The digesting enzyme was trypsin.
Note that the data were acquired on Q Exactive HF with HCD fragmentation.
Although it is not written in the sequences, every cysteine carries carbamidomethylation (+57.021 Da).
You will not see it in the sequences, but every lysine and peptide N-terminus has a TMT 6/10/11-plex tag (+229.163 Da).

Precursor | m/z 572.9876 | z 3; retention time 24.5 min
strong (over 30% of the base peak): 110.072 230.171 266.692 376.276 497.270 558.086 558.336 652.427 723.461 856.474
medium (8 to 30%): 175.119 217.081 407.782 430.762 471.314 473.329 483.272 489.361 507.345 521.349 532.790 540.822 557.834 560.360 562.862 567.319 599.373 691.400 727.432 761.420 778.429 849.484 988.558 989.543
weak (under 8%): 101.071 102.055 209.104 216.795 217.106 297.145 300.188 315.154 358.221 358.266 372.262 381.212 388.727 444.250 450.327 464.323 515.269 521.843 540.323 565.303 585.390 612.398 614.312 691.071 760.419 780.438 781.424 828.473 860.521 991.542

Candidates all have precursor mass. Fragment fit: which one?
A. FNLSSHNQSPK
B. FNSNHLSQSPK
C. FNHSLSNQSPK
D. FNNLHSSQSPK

A. How many b and y ions match? 6 for A, 4 for B, 4 for C and 4 for D.

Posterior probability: 99%
Fragment annotation:
| m/z | ion |
|---|---|
| 110.07 | Imm-H |
| 376.28 | y1 |
| 230.17 | whole tag |
| 473.33 | y2 |
| 691.40 | b4 |
| 778.43 | b5 |
| 560.36 | y3 |
| 515.27 | b7(2+) |
| 358.27 | y1-H2O |
| 101.07 | Imm-Q |
| 760.42 | b5-H2O |